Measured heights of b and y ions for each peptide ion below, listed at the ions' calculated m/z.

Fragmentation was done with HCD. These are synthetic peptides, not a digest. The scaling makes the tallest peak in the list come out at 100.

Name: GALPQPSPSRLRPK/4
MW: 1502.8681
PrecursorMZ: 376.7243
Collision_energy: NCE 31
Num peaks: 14
129.066 7 b2
147.113 14 y1
242.150 7 b3
244.166 4 y2
339.203 3 b4
346.545 4 y9+++
421.582 4 y11+++
427.272 25 y7++
467.261 2 b5
470.788 12 y8++
513.351 2 y4
519.314 100 y9++
583.344 8 y10++
631.870 4 y11++

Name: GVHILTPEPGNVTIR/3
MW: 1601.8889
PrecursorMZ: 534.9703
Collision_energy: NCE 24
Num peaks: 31
175.119 1 y1
288.203 1 y2
294.156 3 b3
301.685 1 y5++
311.190 1 b6++
359.716 18 b7++
378.722 100 y7++
389.251 9 y3
407.240 7 b4
424.237 11 b8++
472.764 1 b9++
488.319 4 y4
491.769 6 y9++
501.274 1 b10++
520.324 8 b5
542.293 1 y10++
558.296 1 b11++
598.835 1 y11++
602.362 6 y5
607.830 2 b12++
621.372 30 b6
658.354 1 b13++
659.383 11 y6
714.896 1 b14++
718.425 1 b7
756.436 57 y7
847.467 22 b8
885.479 1 y8
982.532 1 y9
1001.541 1 b10
1115.584 1 b11

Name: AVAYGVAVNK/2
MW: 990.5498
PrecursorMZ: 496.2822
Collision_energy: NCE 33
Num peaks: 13
147.113 38 y1
171.113 100 b2
242.150 46 b3
261.156 57 y2
360.224 32 y3
375.711 6 y7++
431.261 40 y4
462.235 17 b5
530.330 14 y5
561.303 9 b6
587.351 77 y6
750.414 50 y7
821.452 66 y8

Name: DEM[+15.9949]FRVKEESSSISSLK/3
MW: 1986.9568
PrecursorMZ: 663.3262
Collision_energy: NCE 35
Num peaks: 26
147.113 100 y1
245.077 51 b2
260.197 27 y2
347.229 21 y3
392.112 19 b3
404.724 2 y8++
434.261 44 y4
461.726 3 b7++
526.247 15 b8++
547.345 14 y5
590.769 11 b9++
597.814 7 y11++
634.377 25 y6
647.348 3 y12++
677.801 5 b11++
695.282 16 b5
721.409 28 y7
725.399 10 y13++
794.350 18 b6
798.933 20 y14++
808.441 47 y8
872.451 19 y15++
921.433 5 b16++
922.445 9 b7
937.484 21 y9
1066.526 16 y10

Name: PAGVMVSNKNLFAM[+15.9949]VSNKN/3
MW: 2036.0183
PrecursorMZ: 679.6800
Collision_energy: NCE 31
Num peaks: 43
133.061 17 y1
169.097 63 b2
226.119 100 b3
261.156 26 y2
325.187 74 b4
354.671 1 y6++
375.199 17 y3
390.189 2 y7++
442.737 2 b9++
456.228 48 b5
462.231 36 y4
463.724 1 y8++
499.758 12 b10++
555.296 39 b6
556.300 20 b11++
561.299 19 y5
577.287 2 y10++
629.834 5 b12++
641.335 6 y11++
642.328 11 b7
665.353 7 b13++
698.356 10 y12++
708.334 18 y6
738.871 6 b14++
741.872 16 y13++
756.371 6 b8
779.372 33 y7
788.405 5 b15++
791.406 16 y14++
831.921 3 b16++
856.927 29 y15++
884.466 10 b9
906.461 7 y16++
926.440 35 y8
934.971 24 y17++
952.990 3 b18++
970.490 19 y18++
998.509 4 b10
1039.524 9 y9
1111.593 5 b11
1153.567 10 y10
1281.662 2 y11
1482.737 3 y13

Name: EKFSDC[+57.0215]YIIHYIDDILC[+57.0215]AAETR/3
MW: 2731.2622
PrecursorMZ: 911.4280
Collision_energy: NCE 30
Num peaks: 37
175.119 21 y1
258.145 30 b2
276.167 54 y2
354.161 8 y6++
405.209 81 y3
405.213 81 b3
476.246 31 y4
492.245 9 b4
547.283 44 y5
607.272 20 b5
647.300 45 b10++
707.314 100 y6
720.345 17 y12++
728.832 24 b11++
785.374 8 b12++
788.875 52 y13++
820.398 91 y7
842.887 7 b13++
845.417 12 y14++
900.401 32 b14++
930.366 7 b7
933.482 47 y8
983.491 7 y16++
1043.450 12 b8
1048.509 48 y9
1063.506 16 y17++
1121.019 6 y18++
1156.534 28 b9
1163.536 83 y10
1164.535 98 y19++
1164.537 98 b19++
1229.059 7 b20++
1238.070 38 y20++
1276.620 79 y11
1439.683 64 y12
1576.742 31 y13
1689.827 6 y14

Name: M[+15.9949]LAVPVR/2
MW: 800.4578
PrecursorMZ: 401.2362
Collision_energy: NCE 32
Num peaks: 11
175.119 23 y1
235.658 1 y4++
261.127 24 b2
271.176 1 y5++
274.187 2 y2
332.164 15 b3
371.240 59 y3
431.232 1 b4
470.309 33 y4
541.346 100 y5
654.430 18 y6

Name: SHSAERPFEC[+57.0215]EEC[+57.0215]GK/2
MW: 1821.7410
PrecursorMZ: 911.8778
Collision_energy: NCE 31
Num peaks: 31
147.113 10 y1
204.134 39 y2
225.098 100 b2
312.130 21 b3
364.165 74 y3
383.167 5 b4
493.208 30 y4
512.210 13 b5
601.256 7 b10++
622.250 6 y5
656.276 4 y10++
665.778 10 b11++
668.311 39 b6
730.299 24 b12++
756.316 3 y12++
782.281 22 y6
799.832 28 y13++
810.314 23 b13++
838.825 13 b14++
868.362 17 y14++
911.323 9 y7
1041.475 29 b9
1155.445 24 y9
1201.505 7 b10
1311.546 10 y10
1330.548 22 b11
1440.588 5 y11
1459.591 40 b12
1511.625 11 y12
1598.657 21 y13
1619.621 4 b13